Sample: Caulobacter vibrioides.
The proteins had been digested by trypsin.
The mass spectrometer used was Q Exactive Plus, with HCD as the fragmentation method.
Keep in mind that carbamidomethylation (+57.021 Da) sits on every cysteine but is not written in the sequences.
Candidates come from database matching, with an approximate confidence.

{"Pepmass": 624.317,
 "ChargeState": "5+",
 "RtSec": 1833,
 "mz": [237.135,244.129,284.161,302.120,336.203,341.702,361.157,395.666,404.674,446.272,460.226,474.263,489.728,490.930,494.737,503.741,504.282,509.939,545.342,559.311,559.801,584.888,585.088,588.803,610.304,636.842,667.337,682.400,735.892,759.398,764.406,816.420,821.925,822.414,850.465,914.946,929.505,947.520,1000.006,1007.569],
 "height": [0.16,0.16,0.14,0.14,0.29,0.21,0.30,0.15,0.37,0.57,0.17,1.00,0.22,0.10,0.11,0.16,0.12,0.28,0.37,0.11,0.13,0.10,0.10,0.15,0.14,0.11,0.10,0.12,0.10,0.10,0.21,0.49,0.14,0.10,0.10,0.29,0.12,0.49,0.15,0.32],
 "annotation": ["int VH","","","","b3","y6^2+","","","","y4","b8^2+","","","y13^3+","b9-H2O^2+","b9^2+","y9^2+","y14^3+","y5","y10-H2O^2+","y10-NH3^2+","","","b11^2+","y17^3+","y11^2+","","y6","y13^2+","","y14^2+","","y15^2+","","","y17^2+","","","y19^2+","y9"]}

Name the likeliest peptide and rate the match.
VVHVMTHDSIGLGEDGPTHQPVEHVASLR (confident)

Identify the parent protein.
Transketolase (CCNA_03735, A0A0H3CFS6), residues 449 to 477.

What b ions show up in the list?
b3, b8, b9 and b11.

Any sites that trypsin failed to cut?
None.

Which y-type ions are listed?
y4, y5, y6, y9, y11, y13, y14, y15, y17 and y19.